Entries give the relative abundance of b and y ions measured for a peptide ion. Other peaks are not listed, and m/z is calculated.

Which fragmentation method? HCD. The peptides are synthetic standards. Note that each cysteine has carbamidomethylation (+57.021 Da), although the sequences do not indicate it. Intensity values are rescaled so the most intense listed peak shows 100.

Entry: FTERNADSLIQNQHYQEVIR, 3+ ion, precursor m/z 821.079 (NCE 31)
175.119   34% [y1]
249.123   4% [b2]
288.203   10% [y2]
387.271   20% [y3]
461.207   10% [b8++]
472.751   46% [y7++]
516.314   13% [y4]
517.749   8% [b9++]
534.267   10% [b4]
593.802   20% [y9++]
638.320   4% [b11++]
644.373   43% [y5]
648.310   4% [b5]
657.831   13% [y10++]
695.341   6% [b12++]
714.373   17% [y11++]
719.347   4% [b6]
759.371   5% [b13++]
807.436   100% [y6]
814.431   33% [y13++]
827.900   17% [b14++]
834.374   47% [b7]
909.432   10% [b15++]
921.406   35% [b8]
944.495   70% [y7]
973.461   8% [b16++]
1034.490   80% [b9]
1037.983   17% [b17++]
1072.553   27% [y8]
1087.517   11% [b18++]
1147.574   50% [b10]
1186.596   37% [y9]
1275.633   17% [b11]
1314.655   26% [y10]
1389.676   11% [b12]
1517.734   12% [b13]

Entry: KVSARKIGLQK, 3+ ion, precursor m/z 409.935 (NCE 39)
147.113   100% [y1]
275.171   25% [y2]
421.782   28% [y7++]
445.277   40% [y4]
500.817   55% [y9++]
542.341   54% [b5]
550.351   52% [y10++]
842.557   20% [y7]

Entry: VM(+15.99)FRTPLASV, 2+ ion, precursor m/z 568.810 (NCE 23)
118.086   10% [y1]
205.118   85% [y2]
247.111   13% [b2]
276.155   14% [y3]
326.168   1% [b5++]
374.694   3% [b6++]
389.239   1% [y4]
394.180   1% [b3]
431.236   20% [b7++]
466.755   53% [b8++]
486.292   10% [y5]
510.271   68% [b9++]
519.276   4% [y9++]
550.281   3% [b4]
587.340   3% [y6]
651.328   12% [b5]
743.441   3% [y7]
748.381   1% [b6]
861.465   41% [b7]
890.509   27% [y8]
932.502   100% [b8]
1019.534   19% [b9]
1037.545   4% [y9]

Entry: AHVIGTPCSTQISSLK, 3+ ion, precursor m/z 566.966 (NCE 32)
147.113   20% [y1]
209.103   45% [b2]
260.197   7% [y2]
290.166   3% [b6++]
308.172   51% [b3]
338.205   11% [y6++]
338.692   6% [b7++]
347.229   12% [y3]
388.729   4% [y7++]
418.708   2% [b8++]
421.256   19% [b4]
434.261   43% [y4]
478.277   18% [b5]
512.261   3% [y9++]
547.345   41% [y5]
560.787   53% [y10++]
579.325   100% [b6]
611.311   2% [y11++]
675.404   31% [y6]
720.351   2% [b14++]
776.451   32% [y7]
836.408   7% [b8]
863.483   70% [y8]
923.440   6% [b9]
1023.514   26% [y9]
1120.567   6% [y10]
1152.547   3% [b11]

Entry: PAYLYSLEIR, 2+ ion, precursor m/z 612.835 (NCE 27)
169.097   64% [b2]
175.119   5% [y1]
288.203   15% [y2]
332.160   67% [b3]
390.716   1% [y6++]
417.246   26% [y3]
445.245   28% [b4]
447.258   1% [y7++]
528.790   3% [y8++]
530.330   9% [y4]
608.308   10% [b5]
617.362   46% [y5]
695.340   2% [b6]
780.425   100% [y6]
808.424   1% [b7]
893.509   50% [y7]
937.467   3% [b8]
1050.551   1% [b9]
1056.572   72% [y8]
1127.609   27% [y9]

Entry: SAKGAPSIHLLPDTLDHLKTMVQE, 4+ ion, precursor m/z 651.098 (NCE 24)
148.060   56% [y1]
159.076   7% [b2]
276.119   43% [y2]
375.187   9% [y3]
415.230   8% [b5]
425.233   74% [b9++]
477.238   3% [y12+++]
481.775   85% [b10++]
493.260   27% [y8++]
538.317   87% [b11++]
550.774   7% [y9++]
585.313   38% [b17+++]
599.315   8% [b7]
607.276   4% [y5]
623.007   24% [b18+++]
630.664   32% [y16+++]
644.356   42% [b13++]
657.840   52% [y11++]
665.706   9% [b19+++]
694.880   19% [b14++]
699.388   7% [b20+++]
712.399   36% [b8]
729.721   9% [y19+++]
735.371   13% [y6]
743.068   14% [b21+++]
751.422   3% [b15++]
753.400   5% [y20+++]
763.880   52% [y13++]
772.407   66% [y21+++]
776.091   100% [b22+++]
808.936   20% [b16++]
815.105   22% [y22+++]
818.777   45% [b23+++]
820.422   40% [y14++]
848.455   11% [y7]
849.458   8% [b9]
876.964   46% [y15++]
877.465   42% [b17++]
934.007   4% [b18++]
945.493   17% [y16++]
985.514   4% [y8]
1075.626   4% [b11]